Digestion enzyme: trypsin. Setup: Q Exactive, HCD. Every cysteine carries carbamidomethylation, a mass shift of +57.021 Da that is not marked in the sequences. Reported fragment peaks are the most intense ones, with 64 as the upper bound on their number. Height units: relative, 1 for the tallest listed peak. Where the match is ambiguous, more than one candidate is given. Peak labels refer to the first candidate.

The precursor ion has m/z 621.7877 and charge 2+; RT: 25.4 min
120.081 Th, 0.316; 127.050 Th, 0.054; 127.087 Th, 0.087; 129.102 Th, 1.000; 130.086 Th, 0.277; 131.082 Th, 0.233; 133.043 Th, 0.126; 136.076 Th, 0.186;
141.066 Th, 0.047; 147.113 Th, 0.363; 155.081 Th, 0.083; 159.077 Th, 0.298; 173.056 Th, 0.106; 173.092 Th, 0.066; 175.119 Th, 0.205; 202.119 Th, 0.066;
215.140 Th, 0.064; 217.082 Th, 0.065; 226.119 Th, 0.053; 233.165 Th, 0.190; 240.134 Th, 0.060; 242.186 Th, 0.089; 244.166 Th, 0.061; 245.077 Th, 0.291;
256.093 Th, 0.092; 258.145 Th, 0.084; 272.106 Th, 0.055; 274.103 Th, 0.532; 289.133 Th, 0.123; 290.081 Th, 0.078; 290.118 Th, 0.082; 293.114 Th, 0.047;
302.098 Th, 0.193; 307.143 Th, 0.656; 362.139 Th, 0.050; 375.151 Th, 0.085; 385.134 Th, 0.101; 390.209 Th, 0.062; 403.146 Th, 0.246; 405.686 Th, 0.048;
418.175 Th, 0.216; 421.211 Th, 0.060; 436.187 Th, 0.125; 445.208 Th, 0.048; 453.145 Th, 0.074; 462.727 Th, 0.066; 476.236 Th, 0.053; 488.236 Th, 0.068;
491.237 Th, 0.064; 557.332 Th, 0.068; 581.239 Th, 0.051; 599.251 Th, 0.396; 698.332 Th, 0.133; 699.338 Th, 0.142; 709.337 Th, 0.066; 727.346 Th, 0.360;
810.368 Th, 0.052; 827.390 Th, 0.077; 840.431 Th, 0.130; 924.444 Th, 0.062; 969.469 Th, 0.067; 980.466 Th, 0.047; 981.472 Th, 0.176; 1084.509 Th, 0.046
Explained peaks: 129.102: y1-H2O, 130.086: y1-NH3, 131.082: a2, 133.043: Imm-C(cam), 136.076: Imm-Y, 141.066: b2-H2O, 147.113: y1, 159.077: b2, 173.056: int GD, 217.082: int DE-CO, 242.186: int IK, 245.077: int DE, 256.093: b3-H2O, 274.103: b3, 289.133: y2-H2O, 290.081: int EC, 290.118: y2-NH3, 293.114: int YE, 302.098: int GDE, 307.143: y2, 375.151: a4, 385.134: b4-H2O, 403.146: b4, 418.175: y3-H2O, 421.211: int KYE, 436.187: y3, 453.145: int YEC, 476.236: y7-H2O(2+), 581.239: y4-H2O, 599.251: y4, 709.337: y5-H2O, 727.346: y5, 840.431: y6, 969.469: y7, 1084.509: y8
Call: TGDEIKYECK (99%)
Molecular formula: C52H83N13O20S
Theoretical neutral mass: 1241.5598 Da
Precursor error: +0.8 ppm
Share of listed intensity explained: 73%
Order not fixed by the main ion series: T1-G2